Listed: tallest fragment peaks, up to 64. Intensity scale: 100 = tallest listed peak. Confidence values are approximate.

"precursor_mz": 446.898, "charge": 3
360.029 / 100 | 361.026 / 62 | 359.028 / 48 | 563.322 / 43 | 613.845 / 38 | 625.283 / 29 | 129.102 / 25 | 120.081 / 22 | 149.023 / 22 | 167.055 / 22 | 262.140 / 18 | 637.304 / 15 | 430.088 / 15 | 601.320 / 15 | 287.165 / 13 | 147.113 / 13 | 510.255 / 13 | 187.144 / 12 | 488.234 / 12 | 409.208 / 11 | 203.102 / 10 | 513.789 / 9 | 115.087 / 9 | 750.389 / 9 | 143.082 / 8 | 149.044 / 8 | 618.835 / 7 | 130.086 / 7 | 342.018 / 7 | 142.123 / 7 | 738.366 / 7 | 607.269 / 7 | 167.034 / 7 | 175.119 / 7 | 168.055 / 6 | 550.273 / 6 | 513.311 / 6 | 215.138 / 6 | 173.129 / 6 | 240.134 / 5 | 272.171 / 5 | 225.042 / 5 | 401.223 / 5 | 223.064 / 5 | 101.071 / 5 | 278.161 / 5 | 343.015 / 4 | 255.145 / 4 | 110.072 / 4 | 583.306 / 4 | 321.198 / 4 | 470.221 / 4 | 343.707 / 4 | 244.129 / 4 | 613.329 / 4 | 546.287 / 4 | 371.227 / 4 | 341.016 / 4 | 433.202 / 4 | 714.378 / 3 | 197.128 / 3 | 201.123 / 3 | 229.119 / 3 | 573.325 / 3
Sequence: TEKEILDTFDK - 99%
Share of listed intensity explained: 27%
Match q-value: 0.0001
Annotated peaks: 120.08 (F immonium); 129.10 (y1-H2O); 130.09 (y1-NH3); 147.11 (y1); 203.10 (a2); 244.13 (y2-H2O); 262.14 (y2); 371.23 (internal-KEI); 409.21 (y3); 470.22 (b4-H2O); 488.23 (b4); 510.26 (y4); 546.29 (y9-NH3^2); 573.33 (a5); 583.31 (b5-H2O); 601.32 (b5); 607.27 (y5-H2O); 625.28 (y5); 738.37 (y6)

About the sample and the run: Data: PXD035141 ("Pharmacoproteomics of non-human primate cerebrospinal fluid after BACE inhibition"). The biological material was derived from Macaca mulatta. The peptides result from digestion with trypsin. Acquired on Q Exactive with HCD.